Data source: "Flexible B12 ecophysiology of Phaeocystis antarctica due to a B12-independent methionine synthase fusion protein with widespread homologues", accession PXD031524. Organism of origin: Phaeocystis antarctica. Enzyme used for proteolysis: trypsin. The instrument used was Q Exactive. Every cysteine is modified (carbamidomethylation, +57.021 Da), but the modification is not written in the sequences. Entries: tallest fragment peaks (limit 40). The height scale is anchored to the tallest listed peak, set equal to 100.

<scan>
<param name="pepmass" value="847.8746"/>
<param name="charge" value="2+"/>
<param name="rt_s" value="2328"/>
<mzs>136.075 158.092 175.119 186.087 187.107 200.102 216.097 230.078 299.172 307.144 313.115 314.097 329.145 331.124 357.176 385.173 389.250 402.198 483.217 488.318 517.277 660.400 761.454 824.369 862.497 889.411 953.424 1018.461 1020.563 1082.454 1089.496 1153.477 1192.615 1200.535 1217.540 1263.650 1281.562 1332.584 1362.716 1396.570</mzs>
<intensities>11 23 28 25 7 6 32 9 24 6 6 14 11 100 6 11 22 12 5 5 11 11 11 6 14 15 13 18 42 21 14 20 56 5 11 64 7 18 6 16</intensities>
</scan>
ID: NALDQAEEM[+15.9949]QCTLR
Certainty: 0.99
Competing matches: n/a
Mods: oxidation on M9; Molecular formula: C66H111N21O27S2; Calculated monoisotopic mass: 1693.7400 Da; Share of listed intensity explained: 39%; Bond coverage: 9 of 13; From protein: CobN/magnesium chelatase domain-containing protein (PANT1444_LOCUS16358, A0A7S0F2E2); Residues: 446-459; Observed mass: 1693.735 Da; Residues the ladder does not order: N1-A2, M9-C11, T12-L13
Annotation: 158.092 [a2], 175.119 [y1], 186.087 [b2], 299.172 [b3], 329.145 [internal QAE], 357.176 [internal LDQ], 389.250 [y3], 824.369 [y6], 889.411 [y7-CH4SO], 953.424 [y7], 1018.461 [y8-CH4SO], 1082.454 [y8], 1089.496 [y9-CH4SO], 1153.477 [y9], 1281.562 [y10], 1332.584 [y11-CH4SO], 1396.570 [y11]